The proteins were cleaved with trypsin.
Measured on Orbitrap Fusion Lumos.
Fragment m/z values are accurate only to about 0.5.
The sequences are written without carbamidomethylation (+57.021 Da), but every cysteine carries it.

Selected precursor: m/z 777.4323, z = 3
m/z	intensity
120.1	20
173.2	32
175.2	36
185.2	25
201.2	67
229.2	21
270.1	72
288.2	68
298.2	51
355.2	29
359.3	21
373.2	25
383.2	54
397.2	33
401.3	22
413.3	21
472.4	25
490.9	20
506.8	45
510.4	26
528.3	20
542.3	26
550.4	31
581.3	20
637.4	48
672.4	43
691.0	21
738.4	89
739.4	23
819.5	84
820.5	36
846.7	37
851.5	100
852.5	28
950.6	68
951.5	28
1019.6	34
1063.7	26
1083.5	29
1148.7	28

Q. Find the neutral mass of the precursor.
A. A neutral mass of 2329.275 Da follows from (m/z − 1.00728) × 3.

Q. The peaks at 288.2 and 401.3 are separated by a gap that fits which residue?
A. That is a gap of 113.1, so it matches leucine or isoleucine (L/I) (residue mass 113.1).

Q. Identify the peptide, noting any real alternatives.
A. AESIPEAVIAGASALVLTSYLVR (0.90)

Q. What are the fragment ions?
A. a2 = 173.2, y1 = 175.2, b2 = 201.2, b3-H2O = 270.1, b3 = 288.2, a4 = 373.2, b4-H2O = 383.2, b4 = 401.3, y4 = 550.4, y5 = 637.4, b15 2+ = 691.0, y6 = 738.4, y6 isotope = 739.4, y7 = 851.5, y8 = 950.6, y8 isotope = 951.5, y9 = 1063.7

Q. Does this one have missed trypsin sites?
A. No missed cleavages.

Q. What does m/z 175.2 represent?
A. The ion observed at m/z 175.2 is y1. It represents the last residue (R), charge 1+.

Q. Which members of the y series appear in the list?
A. y1, y4, y5, y6, y7, y8 and y9.